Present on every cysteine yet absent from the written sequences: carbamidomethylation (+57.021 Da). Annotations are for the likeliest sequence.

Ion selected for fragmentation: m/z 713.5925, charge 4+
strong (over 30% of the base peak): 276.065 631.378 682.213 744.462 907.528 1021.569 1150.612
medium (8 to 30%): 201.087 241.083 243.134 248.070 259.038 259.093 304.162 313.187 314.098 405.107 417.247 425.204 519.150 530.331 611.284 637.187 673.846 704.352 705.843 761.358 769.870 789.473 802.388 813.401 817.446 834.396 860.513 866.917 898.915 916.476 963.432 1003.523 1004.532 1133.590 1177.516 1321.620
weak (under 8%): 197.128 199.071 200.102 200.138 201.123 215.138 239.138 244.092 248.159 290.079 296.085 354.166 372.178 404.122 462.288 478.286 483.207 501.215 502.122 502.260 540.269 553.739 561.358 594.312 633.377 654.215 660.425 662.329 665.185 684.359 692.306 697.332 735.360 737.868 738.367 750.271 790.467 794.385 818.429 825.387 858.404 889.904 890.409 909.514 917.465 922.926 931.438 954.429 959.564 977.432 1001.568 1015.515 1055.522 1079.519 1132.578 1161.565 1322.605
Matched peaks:
y3 478.286
y10(2+) 662.329
y11(2+) 705.843
y12(2+) 769.870
y13(2+) 834.396
y14(2+) 898.915
y15(2+) 963.432
b3 313.187
b6 684.359
b7 813.401
b9 1055.522
y11-CH4SO(2+) 673.846
y11-NH3(2+) 697.332
y12-NH3(2+) 761.358
y13-H2O(2+) 825.387
y14-CH4SO(2+) 866.917
y14-H2O(2+) 889.904
y14-NH3(2+) 890.409
y15-CH4SO(2+) 931.438
y15-H2O(2+) 954.429
Possible identities: {"IAQLEEELEEEQSNM[Oxidation]ELLNDRFR": 0.90}
Chemical formula: C119H191N33O46S
Calculated mass: 2850.3342 Da
Share of listed intensity explained: 15%
Bond coverage: 10 of 22

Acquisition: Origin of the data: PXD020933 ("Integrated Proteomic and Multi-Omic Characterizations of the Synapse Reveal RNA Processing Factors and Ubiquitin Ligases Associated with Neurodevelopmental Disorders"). Species listed for the study: Homo sapiens and Mus musculus. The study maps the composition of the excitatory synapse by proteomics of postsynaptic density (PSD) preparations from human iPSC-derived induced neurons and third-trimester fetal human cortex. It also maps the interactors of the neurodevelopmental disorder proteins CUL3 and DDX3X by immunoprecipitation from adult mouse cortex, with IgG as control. Recorded for this sample: strain: hiPSC-derived induced neurons; material: induced neurons; time: 3 weeks; extract: postsynaptic density fraction. Peptides were produced with trypsin as the protease. Fragmentation: HCD; instrument: Q Exactive.